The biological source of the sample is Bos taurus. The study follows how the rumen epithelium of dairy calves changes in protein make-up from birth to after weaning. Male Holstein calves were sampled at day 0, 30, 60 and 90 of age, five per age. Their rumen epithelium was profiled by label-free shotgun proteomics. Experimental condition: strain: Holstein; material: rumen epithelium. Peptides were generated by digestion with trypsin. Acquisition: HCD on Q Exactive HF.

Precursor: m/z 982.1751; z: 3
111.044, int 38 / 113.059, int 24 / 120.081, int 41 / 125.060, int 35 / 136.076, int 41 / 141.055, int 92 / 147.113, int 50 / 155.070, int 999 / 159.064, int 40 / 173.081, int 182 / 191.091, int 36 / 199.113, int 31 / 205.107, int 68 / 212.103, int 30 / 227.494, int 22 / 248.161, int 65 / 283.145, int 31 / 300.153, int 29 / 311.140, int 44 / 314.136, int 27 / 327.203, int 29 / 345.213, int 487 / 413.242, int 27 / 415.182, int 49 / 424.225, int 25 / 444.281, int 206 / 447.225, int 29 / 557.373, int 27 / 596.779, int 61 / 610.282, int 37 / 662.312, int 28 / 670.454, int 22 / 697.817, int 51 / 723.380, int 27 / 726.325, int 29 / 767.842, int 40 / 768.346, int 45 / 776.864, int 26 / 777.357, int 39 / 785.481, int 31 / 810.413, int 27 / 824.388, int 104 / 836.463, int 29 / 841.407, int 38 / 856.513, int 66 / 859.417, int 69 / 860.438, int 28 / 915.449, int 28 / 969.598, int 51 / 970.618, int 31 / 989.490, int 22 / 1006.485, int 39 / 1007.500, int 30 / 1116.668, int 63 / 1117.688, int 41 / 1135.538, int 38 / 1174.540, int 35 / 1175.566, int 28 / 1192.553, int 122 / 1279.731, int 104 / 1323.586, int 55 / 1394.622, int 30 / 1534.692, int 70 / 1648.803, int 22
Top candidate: TPDTPFSLFEGMAGTIYFLADLLVPTK [98%]
Calculated mass: 2943.4980 Da
Error: +1.9 ppm
Intensity explained: 46%
Backbone bonds with an ion: 19 of 26
Source protein: Glutathione S-transferase LANCL1 (LANCL1, F1MVX2)
Position in protein: 365-391
Order not shown by the fragments: T1-D3, P5-L8, G14-I16
Identified fragments: imm. F 120.081 | imm. Y 136.076 | y1 147.113 | y2 248.161 | YF-CO internal 283.145 | LAD internal 300.153 | YF internal 311.140 | b3 314.136 | y3-H2O 327.203 | y3 345.213 | LADL internal 413.242 | b4 415.182 | IYF internal 424.225 | y4 444.281 | LFEG internal 447.225 | y5 557.373 | y6 670.454 | y7 785.481 | b8-H2O 841.407 | y8 856.513 | b8 859.417 | y9 969.598 | b9 1006.485 | y10 1116.668 | b10 1135.538 | b11-H2O 1174.540 | b11 1192.553 | y11 1279.731 | b12 1323.586 | b13 1394.622 | b15-H2O 1534.692